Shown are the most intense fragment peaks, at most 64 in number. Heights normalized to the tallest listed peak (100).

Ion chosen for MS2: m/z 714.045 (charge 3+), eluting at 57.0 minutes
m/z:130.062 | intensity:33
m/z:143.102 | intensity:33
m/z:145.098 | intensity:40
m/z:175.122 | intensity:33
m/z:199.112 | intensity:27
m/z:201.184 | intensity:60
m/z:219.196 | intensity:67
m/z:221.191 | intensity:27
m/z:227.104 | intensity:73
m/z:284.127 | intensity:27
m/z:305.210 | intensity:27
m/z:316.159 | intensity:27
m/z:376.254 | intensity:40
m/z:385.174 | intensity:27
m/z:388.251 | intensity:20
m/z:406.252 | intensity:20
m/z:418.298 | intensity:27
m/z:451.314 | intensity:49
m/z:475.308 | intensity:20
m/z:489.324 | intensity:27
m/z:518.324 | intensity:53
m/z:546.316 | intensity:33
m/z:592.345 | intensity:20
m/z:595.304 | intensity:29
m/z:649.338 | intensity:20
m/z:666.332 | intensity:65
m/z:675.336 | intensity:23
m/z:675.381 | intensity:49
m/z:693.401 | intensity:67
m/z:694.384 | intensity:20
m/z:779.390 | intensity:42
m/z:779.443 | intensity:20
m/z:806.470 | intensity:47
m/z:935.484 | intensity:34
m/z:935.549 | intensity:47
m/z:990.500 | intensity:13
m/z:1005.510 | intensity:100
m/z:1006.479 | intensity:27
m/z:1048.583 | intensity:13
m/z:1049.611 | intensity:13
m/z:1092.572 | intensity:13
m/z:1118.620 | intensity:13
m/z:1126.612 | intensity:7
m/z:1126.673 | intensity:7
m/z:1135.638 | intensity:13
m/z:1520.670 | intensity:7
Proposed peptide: (itraq8)-TWTLELSPELASMTTR
Probability correct: 0.90
Competing matches: nothing close
PTMs: an iTRAQ 8-plex tag on the N-terminus
Molecular formula: C87[13C]7H154N23[15N]O30S
Monoisotopic mass: 2139.1189 Da
Protein match: Nuclear pore complex protein Nup205 (NUP205, Q92621)
Fragment assignments: 175.122 y(1) | 592.345 b(2) | 666.332 y(6) | 675.381 b(3)-H2O | 693.401 b(3) | 806.470 b(4) | 1005.510 y(9) | 1048.583 b(6) | 1135.638 b(7)

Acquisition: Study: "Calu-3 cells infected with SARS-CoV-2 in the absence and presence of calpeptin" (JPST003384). The sample was prepared from Homo sapiens. Digest: trypsin. Data acquired on TripleTOF 5600.